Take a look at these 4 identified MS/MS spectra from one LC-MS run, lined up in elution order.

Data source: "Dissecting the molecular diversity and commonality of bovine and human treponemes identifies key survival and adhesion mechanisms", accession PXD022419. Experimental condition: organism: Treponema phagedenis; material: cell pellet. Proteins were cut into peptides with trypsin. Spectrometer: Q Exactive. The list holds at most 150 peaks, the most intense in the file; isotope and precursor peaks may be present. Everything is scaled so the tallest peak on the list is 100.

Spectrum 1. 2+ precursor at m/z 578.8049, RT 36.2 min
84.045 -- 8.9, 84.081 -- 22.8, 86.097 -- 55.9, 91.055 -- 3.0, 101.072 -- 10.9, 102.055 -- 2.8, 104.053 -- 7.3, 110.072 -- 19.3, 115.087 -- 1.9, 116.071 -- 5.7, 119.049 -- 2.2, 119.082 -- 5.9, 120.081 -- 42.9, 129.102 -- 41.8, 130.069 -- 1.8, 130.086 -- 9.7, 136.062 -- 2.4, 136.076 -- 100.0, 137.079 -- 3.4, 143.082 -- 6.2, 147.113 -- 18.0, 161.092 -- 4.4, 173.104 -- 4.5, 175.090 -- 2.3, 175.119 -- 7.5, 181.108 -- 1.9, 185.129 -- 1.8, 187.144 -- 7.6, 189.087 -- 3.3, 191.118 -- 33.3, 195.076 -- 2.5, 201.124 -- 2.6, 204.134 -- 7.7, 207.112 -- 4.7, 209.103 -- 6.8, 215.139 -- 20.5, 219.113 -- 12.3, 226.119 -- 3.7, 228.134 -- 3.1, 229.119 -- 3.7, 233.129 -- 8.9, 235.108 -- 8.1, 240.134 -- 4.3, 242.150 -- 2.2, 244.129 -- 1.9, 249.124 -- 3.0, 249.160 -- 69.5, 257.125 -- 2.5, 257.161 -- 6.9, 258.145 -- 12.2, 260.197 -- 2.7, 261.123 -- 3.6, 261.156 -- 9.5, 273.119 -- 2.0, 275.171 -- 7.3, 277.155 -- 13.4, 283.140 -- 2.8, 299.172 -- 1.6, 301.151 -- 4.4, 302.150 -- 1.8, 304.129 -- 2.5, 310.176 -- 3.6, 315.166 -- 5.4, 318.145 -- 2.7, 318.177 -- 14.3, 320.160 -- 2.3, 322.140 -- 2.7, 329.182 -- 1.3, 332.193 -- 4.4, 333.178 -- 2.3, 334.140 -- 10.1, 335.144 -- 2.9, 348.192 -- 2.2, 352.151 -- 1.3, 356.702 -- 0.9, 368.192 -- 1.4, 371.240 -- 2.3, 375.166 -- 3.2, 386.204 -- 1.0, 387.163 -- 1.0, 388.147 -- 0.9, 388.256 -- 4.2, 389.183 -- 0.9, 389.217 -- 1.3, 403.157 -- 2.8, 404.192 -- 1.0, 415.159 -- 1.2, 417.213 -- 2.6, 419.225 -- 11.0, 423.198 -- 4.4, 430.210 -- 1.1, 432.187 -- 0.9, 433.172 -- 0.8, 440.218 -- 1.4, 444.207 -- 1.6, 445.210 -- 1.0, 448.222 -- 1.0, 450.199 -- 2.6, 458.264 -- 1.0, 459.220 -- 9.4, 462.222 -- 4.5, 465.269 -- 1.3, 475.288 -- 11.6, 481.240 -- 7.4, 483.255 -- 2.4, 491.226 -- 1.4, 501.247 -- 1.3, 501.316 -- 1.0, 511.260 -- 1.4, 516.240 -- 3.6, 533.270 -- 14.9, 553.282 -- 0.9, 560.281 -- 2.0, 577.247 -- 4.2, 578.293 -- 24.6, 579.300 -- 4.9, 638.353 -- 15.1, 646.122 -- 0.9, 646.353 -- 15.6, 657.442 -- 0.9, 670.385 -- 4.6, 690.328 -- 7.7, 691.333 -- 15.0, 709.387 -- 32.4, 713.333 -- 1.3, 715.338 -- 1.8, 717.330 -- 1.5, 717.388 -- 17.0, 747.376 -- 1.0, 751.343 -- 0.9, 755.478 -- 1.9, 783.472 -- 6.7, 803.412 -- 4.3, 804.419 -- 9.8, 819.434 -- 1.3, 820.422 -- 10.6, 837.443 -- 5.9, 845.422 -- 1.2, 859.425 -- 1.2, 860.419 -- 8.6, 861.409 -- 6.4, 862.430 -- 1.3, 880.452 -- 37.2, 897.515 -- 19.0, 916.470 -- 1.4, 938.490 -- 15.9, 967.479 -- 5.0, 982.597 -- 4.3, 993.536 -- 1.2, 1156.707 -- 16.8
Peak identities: 84.081 K-NH3 immonium; 86.097 L/I immonium; 129.102 y1-H2O; 130.086 y1-NH3; 136.076 Y immonium; 137.079 Y immonium M+1; 147.113 y1; 244.129 y2-NH3; 249.160 a2; 261.156 y2; 273.119 NSA internal; 277.155 b2; 299.172 AIN internal; 315.166 y3-NH3; 332.193 y3; 348.192 IYA internal; 386.204 AINS internal; 387.163 NSAN internal; 419.225 y4; 440.218 b3; 511.260 b4; 516.240 y5-NH3; 533.270 y5; 646.353 y6; 717.388 y7; 880.452 y8; 993.536 y9
Putative peptide: YIYAINSANK
Reliability: confident
Formula: C53H81N13O16; Error: +2.4 ppm; Share of listed intensity explained: 40%; Protein match: DNA polymerase I (polA, A0A0B7H286)
Further peaks fit a co-eluting peptide: AFTQAYSIQK (2+), giving 219.113 b2; 275.171 y2; 320.160 b3; 388.256 y3; 448.222 b4; 475.288 y4; 638.353 y5; 709.387 y6; 837.443 y7; 938.490 y8

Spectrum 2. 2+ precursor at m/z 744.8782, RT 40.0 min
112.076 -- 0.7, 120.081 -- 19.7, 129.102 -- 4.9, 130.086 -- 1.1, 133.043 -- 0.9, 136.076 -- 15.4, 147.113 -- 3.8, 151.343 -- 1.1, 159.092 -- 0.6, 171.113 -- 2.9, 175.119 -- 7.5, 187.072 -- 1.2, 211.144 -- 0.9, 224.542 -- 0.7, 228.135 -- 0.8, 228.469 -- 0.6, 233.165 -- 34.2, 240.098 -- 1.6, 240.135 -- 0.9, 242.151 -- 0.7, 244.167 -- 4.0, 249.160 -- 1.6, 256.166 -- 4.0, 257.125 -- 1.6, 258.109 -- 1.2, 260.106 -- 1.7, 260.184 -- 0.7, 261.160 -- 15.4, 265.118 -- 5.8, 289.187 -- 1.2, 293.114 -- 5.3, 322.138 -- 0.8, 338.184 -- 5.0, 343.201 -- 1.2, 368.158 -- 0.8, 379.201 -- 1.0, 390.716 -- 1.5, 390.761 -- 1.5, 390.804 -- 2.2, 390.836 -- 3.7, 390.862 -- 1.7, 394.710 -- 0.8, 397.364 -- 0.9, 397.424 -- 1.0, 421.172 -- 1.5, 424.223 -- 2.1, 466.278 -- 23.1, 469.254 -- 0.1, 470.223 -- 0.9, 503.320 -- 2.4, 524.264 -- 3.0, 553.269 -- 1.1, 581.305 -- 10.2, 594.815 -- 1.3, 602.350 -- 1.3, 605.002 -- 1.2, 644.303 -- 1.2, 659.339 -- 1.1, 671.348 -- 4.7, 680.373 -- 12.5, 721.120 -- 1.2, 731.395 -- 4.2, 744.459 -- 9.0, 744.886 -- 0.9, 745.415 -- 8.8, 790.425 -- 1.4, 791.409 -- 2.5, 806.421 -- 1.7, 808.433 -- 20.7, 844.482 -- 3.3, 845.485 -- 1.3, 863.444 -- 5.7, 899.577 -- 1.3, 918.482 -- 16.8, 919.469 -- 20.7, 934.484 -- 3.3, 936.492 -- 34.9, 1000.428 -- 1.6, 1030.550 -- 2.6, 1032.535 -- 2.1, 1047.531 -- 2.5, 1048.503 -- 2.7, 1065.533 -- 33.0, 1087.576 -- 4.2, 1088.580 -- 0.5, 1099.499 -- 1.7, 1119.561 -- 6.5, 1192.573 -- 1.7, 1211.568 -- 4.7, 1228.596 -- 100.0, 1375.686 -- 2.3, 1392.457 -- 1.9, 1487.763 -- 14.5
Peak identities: 120.081 F immonium; 136.076 Y immonium; 175.119 y1; 228.135 QV internal; 233.165 a2; 240.098 EQ-H2O internal; 257.125 QQ internal; 258.109 EQ internal; 261.160 b2; 265.118 YE-CO internal; 293.114 YE internal; 338.184 y2; 343.201 VDK internal; 421.172 YEQ internal; 424.223 b3; 466.278 y3; 524.264 y8-H2O^2; 553.269 b4; 581.305 y4; 671.348 y10^2; 680.373 y5; 790.425 y6-H2O; 791.409 y6-NH3; 808.433 y6; 918.482 y7-H2O; 919.469 y7-NH3; 936.492 y7; 1047.531 y8-H2O; 1048.503 y8-NH3; 1065.533 y8; 1211.568 y9-NH3; 1228.596 y9
Putative peptide: FIYEQQVDKYR
Reliability: confident
Formula: C69H101N17O20; Error: +0.7 ppm; Share of listed intensity explained: 75%; Protein match: DNA-directed RNA polymerase subunit beta' (rpoC, A0AAE6M8H3)
Further peaks fit a co-eluting peptide: IGETGWIEKETPK (2+), giving 147.113 y1; 171.113 b2; 244.167 y2; 602.350 y5; 644.303 b6; 731.395 y6; 844.482 y7; 1087.576 y9

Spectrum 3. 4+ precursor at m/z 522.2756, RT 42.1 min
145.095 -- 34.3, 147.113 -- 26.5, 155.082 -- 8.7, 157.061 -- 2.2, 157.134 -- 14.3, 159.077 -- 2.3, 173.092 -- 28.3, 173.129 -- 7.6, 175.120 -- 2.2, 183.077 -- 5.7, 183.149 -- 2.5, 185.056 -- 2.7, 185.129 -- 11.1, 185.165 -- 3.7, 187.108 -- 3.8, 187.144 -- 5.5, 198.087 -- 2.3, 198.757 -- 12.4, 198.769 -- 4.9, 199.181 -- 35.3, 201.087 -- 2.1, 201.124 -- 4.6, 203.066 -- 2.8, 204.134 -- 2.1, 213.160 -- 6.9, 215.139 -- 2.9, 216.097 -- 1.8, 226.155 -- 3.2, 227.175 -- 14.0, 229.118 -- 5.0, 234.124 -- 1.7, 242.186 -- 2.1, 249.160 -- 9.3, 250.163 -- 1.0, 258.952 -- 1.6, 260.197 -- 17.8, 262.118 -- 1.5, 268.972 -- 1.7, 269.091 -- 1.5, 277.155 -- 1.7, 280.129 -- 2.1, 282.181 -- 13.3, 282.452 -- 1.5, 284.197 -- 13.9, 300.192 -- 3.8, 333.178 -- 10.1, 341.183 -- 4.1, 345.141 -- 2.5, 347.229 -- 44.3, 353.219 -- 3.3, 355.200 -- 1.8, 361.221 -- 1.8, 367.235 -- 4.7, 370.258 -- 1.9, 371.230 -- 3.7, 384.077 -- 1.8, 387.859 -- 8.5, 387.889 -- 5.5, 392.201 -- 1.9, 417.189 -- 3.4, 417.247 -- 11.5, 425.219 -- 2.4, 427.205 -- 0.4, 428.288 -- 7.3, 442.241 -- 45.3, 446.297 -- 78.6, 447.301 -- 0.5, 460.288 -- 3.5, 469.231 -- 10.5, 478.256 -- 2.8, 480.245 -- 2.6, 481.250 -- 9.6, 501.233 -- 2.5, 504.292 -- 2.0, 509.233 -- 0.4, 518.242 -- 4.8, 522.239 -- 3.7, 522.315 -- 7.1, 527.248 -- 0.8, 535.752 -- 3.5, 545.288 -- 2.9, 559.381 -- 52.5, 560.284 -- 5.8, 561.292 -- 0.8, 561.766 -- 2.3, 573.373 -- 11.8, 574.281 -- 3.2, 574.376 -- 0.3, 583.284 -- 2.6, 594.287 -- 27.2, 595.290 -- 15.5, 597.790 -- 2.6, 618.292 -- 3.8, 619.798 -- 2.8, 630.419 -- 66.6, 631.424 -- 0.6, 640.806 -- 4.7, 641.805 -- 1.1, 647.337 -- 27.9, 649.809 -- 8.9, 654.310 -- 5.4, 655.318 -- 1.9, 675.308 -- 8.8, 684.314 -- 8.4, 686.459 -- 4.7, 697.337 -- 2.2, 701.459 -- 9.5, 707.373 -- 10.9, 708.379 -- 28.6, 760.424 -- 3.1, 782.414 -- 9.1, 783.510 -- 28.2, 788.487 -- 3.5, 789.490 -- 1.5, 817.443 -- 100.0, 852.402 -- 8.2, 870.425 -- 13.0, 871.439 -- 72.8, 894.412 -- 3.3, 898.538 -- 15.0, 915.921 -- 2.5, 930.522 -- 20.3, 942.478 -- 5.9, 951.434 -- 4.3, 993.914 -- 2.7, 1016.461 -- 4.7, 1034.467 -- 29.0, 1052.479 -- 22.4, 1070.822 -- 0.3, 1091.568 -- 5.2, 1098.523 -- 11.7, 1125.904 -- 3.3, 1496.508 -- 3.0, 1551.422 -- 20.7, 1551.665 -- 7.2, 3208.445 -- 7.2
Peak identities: 147.113 y1; 157.134 AI-CO internal; 159.077 GT internal; 173.092 a2; 173.129 SL-CO internal; 183.077 b2-H2O; 185.056 DS-H2O internal; 185.129 AI internal; 185.165 IV-CO internal; 187.108 VS internal; 198.087 GGT-H2O internal; 201.087 b2; 201.124 SL internal; 203.066 DS internal; 213.160 IV internal; 215.139 y4-NH3^2; 216.097 GGT internal; 229.118 LD internal; 242.186 y2-H2O; 260.197 y2; 280.129 b3-H2O; 282.181 IVS-H2O internal; 284.197 AIV internal; 300.192 IVS internal; 345.141 EGGT internal; 347.229 y3; 371.230 AIVS internal; 417.189 b4-H2O; 428.288 y4-H2O; 446.297 y4; 447.301 y4 M+1; 535.752 b10^2; 545.288 b5-H2O; 559.381 y5; 583.284 b11-H2O^2; 630.419 y6; 631.424 y6 M+1; 640.806 b12-H2O^2; 647.337 b19^3; 649.809 b12^2; 655.318 PHKYE internal; 684.314 b13-H2O^2; 701.459 y7; 788.487 y8; 789.490 y8 M+1; 817.443 y16-H2O^2; 894.412 b8-H2O; 951.434 b9-H2O; 1052.479 b10-H2O
Putative peptide: EAPHKYEGGTLDSAAIVSLK
Reliability: probable
Formula: C92H148N24O31; Error: -0.4 ppm; Share of listed intensity explained: 48%
Further peaks fit a co-eluting peptide: RLGDPKDPLLVSVR (3+), giving 175.120 y1; 361.221 y3; 442.241 b4; 460.288 y4; 573.373 y5; 686.459 y6; 782.414 b7; 783.510 y7; 898.538 y8

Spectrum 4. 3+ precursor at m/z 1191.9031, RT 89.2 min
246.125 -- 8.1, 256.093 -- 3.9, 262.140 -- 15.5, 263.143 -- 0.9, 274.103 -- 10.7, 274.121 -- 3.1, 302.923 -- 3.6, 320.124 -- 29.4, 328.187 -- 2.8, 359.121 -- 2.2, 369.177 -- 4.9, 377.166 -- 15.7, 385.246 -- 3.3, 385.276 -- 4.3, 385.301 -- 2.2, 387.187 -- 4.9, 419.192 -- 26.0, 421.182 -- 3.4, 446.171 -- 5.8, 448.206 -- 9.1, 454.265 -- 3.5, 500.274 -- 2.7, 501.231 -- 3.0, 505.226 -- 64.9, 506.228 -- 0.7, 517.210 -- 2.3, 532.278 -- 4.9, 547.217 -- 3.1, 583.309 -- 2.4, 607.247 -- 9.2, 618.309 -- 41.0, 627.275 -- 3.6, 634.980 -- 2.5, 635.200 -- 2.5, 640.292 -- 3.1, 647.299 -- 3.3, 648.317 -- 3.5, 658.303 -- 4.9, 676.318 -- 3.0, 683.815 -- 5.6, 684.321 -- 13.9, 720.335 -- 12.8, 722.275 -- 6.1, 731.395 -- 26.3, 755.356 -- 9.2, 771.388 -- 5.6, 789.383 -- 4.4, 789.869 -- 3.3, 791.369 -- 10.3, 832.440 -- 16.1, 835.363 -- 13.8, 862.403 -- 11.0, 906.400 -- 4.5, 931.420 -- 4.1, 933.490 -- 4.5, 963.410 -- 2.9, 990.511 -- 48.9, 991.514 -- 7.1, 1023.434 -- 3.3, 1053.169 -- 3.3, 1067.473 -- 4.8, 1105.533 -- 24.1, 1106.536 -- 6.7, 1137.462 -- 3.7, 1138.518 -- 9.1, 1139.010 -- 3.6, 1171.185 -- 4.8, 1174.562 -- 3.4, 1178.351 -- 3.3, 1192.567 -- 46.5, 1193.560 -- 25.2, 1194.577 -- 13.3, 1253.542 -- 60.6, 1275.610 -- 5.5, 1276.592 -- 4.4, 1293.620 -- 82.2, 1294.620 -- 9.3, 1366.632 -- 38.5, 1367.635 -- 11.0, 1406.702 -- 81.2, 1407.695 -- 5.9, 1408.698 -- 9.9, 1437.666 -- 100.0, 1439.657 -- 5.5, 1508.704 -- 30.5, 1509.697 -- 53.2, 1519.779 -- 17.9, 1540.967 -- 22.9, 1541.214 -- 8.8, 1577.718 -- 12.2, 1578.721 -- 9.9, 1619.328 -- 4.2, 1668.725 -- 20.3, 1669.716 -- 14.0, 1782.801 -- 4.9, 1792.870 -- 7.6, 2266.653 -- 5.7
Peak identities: 246.125 C(cam)I-CO internal; 256.093 GDT-H2O internal; 262.140 y2; 263.143 y2 M+1; 274.103 GDT internal; 274.121 C(cam)I internal; 320.124 b3; 328.187 VID internal; 359.121 GADD internal; 377.166 y3; 385.246 TLLG internal; 387.187 IGDT internal; 419.192 b4; 421.182 DPAH internal; 446.171 C(cam)IGD internal; 448.206 y4; 505.226 y5; 506.228 y5 M+1; 532.278 b5; 607.247 PAHDAD internal; 618.309 y6; 627.275 b12^2; 647.299 b6; 683.815 b13^2; 731.395 y7; 832.440 y8; 933.490 y9; 990.511 y10; 991.514 y10 M+1; 1067.473 b10; 1105.533 y11; 1106.536 y11 M+1; 1138.518 b11; 1174.562 y12-H2O; 1253.542 b12; 1275.610 y13-H2O; 1276.592 y13-NH3; 1293.620 y13; 1294.620 y13 M+1; 1366.632 b13; 1367.635 b13 M+1; 1406.702 y14; 1407.695 y14 M+1; 1408.698 y14 M+2; 1437.666 b14; 1508.704 b15; 1509.697 b15 M+1; 1519.779 y15; 1668.725 b16; 1669.716 b16 M+1; 1792.870 y18
Putative peptide: DGFVIDPAHDADLAAC(cam)IGDTIITSDGTTLLGADDK
Reliability: confident
Formula: C152H241N39O58S; Error: +1.3 ppm; Share of listed intensity explained: 75%; Protein match: Peptidase T (pepT, A0A0B7GVF1)